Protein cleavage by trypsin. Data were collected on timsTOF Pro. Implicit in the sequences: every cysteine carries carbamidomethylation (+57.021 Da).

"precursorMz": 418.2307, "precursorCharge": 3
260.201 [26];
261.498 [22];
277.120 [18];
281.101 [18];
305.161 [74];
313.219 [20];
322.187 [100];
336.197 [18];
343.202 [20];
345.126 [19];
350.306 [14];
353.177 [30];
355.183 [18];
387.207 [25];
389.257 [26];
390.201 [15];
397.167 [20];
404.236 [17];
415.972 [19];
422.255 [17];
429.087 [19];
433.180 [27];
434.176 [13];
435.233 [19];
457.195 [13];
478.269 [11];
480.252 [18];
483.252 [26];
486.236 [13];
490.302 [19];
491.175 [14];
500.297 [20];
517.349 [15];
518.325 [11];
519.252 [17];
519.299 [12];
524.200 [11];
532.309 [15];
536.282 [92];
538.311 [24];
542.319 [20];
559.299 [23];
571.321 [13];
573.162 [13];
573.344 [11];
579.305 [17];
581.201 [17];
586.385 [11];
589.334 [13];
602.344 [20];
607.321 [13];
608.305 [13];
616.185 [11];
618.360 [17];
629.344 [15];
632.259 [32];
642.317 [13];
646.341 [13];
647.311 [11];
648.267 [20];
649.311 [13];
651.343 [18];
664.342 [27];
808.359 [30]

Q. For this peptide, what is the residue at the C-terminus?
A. The residue is arginine (R).

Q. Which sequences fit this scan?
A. KLFEAGADVFR
Estimated confidence: 99%

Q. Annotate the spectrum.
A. 305.161 is y2-NH3, 322.187 is y2, 389.257 is b3, 390.201 is internal LFE, 519.252 is y4-NH3, 536.282 is y4, 571.321 is b5-H2O, 589.334 is b5, 607.321 is y5, 647.311 is y6-NH3, 664.342 is y6

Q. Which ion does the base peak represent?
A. mz=322.187; ion=y2; description=the last 2 residues (FR), charge 1+

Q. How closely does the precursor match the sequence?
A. Taking 418.2277 as the calculated m/z, the error equals +7.3 ppm.

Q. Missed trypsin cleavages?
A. 1, located after K1.

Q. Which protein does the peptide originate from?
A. Pyruvate kinase (pyk, Q57BD3), residues 25 to 35.